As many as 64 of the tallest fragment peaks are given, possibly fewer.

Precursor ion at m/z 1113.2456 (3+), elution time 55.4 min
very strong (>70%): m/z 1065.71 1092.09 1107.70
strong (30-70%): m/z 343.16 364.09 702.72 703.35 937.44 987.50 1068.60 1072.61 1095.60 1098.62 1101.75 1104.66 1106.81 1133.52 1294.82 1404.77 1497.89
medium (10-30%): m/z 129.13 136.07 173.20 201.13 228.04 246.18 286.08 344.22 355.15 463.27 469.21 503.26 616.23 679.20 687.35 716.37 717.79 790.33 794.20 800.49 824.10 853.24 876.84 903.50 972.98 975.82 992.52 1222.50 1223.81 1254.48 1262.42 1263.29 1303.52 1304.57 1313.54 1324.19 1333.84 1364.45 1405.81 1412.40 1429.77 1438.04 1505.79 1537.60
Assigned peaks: 246.18: y2, 503.26: y4, 616.23: y5, 687.35: y6, 800.49: y7, 937.44: y8, 469.21: y8^2+, 1404.77: y12, 824.10: y14^2+, 1065.71: y18^2+, 1294.82: y22^2+, 1438.04: y25^2+, 201.13: b2, 364.09: b3, 463.27: b4, 679.20: b6, 228.04: y2-H2O, 1133.52: b10-NH3, 173.20: a2, 136.07: Imm-Y, 1405.81: y12 isotope
Suggested sequence: SLYVDTAPM[+15.9949]RGQIQDIEPEQIHLAIKEAR - 99%
Mass error: +0.4 ppm | Bond coverage: 14 of 28 | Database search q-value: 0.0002 | Observed mass: 3336.715 Da

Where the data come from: Cleavage enzyme: trypsin. Instrument: Orbitrap Fusion; fragmentation: HCD. Low-resolution MS/MS; allow 0.5 m/z on fragment masses.